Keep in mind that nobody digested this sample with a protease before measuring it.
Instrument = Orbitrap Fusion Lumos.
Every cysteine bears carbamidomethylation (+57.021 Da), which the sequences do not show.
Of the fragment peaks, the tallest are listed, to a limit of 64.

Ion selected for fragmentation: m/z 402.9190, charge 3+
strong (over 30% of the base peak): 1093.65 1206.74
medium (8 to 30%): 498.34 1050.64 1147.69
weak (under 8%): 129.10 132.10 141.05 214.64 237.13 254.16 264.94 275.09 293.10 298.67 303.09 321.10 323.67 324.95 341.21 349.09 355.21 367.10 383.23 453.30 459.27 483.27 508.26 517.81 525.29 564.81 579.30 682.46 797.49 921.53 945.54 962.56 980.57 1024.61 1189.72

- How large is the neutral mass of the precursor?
  The expression (m/z − 1.00728) × 3 evaluates to 1205.735 Da.

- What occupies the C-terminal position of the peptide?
  The residue is leucine or isoleucine (L/I).

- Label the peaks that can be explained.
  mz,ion
1206.74,prec
1050.64,y9
498.34,y4
525.29,b4
945.54,b8-17
962.56,b8
682.46,y6
579.30,b5-17
508.26,b4-17
355.21,b6(2+)
237.13,b2-17
797.49,y7
132.10,y1
298.67,b5(2+)
254.16,b2

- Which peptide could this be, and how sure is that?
  RPRDALPRLL, 99%

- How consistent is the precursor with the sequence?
  theoretical_mz=402.9192; error=-0.4 ppm.